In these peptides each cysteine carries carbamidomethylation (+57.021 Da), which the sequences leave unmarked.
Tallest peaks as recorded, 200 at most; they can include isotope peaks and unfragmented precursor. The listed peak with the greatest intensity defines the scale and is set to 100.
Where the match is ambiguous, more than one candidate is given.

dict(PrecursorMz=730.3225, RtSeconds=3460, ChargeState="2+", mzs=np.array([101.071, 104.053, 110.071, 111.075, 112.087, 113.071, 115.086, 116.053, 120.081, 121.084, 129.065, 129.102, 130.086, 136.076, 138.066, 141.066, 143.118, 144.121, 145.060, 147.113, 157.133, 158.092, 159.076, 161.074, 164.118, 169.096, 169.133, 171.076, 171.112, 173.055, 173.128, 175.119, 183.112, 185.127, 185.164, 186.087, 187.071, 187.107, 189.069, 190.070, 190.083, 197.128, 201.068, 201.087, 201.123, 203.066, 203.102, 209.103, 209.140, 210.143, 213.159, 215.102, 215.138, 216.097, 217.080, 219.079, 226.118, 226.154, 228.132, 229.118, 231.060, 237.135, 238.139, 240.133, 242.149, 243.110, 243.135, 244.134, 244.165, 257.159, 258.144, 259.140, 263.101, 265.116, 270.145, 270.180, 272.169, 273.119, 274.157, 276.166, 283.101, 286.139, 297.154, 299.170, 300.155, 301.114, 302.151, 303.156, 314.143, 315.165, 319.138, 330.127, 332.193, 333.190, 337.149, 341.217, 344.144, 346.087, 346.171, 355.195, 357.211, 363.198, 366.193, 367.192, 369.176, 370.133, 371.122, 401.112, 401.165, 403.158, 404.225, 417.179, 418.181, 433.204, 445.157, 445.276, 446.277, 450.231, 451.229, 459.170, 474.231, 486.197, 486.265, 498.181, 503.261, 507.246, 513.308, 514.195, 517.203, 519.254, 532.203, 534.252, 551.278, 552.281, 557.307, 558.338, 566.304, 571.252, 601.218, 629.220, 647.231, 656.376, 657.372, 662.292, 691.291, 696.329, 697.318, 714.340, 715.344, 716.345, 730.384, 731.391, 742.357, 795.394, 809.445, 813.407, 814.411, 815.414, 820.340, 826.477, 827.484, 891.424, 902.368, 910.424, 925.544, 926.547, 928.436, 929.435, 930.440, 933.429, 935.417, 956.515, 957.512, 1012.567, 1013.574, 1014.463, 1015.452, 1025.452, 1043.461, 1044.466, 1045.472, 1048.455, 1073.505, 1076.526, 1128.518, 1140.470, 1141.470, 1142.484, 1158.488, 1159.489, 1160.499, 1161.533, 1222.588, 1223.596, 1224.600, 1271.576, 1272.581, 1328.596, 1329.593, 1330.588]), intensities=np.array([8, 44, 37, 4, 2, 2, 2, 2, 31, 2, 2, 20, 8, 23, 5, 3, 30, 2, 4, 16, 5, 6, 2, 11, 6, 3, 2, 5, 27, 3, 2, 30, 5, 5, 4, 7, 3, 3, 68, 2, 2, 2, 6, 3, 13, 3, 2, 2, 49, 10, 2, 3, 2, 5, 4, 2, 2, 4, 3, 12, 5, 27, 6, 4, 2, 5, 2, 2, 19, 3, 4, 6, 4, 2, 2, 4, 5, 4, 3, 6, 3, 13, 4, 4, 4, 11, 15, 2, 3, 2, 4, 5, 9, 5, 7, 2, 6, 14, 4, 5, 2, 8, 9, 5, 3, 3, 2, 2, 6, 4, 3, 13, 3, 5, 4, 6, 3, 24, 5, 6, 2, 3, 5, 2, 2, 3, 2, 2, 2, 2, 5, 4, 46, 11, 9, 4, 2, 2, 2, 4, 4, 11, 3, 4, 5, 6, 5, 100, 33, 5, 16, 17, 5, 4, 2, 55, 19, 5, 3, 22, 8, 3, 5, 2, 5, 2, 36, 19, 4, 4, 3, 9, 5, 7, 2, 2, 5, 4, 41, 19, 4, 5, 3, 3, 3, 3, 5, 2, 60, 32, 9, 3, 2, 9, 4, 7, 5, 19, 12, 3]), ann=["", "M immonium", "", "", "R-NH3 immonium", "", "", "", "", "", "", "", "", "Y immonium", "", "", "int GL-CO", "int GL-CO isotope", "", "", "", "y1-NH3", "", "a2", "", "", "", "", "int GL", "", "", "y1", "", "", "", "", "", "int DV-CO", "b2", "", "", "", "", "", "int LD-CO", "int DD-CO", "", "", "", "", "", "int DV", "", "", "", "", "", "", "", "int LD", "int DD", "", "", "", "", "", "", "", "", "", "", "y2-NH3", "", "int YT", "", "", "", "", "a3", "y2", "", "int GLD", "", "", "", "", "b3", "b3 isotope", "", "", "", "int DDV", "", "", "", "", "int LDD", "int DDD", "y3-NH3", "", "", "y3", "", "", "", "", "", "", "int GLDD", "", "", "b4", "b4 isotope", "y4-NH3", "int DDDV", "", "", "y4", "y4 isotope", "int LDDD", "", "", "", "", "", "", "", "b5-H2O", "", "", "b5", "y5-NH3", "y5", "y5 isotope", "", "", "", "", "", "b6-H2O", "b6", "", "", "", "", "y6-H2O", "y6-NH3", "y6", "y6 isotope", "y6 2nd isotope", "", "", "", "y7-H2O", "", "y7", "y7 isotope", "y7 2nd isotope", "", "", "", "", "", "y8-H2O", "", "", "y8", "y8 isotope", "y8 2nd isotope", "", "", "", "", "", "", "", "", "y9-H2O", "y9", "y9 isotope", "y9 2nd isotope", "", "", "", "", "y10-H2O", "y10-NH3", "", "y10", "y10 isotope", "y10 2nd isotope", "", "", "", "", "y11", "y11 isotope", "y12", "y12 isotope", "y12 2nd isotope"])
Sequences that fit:
* MGLDDDVYTSSTR (prob. 99%)
PTMs: none; Precursor error: +0.5 ppm; Bond coverage: 12 of 12; Neutral mass: 1458.630 Da; Residues the ladder does not order: none

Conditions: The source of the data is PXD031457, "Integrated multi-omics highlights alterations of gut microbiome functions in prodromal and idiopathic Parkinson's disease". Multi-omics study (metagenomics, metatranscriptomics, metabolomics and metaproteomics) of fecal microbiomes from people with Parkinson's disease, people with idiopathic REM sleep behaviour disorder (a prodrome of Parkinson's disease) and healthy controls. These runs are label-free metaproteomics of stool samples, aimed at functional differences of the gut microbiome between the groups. Recorded for this sample: organism: human gut metagenome; material: feces. Digestion of the proteins employed trypsin. Instrument of acquisition: Q Exactive HF.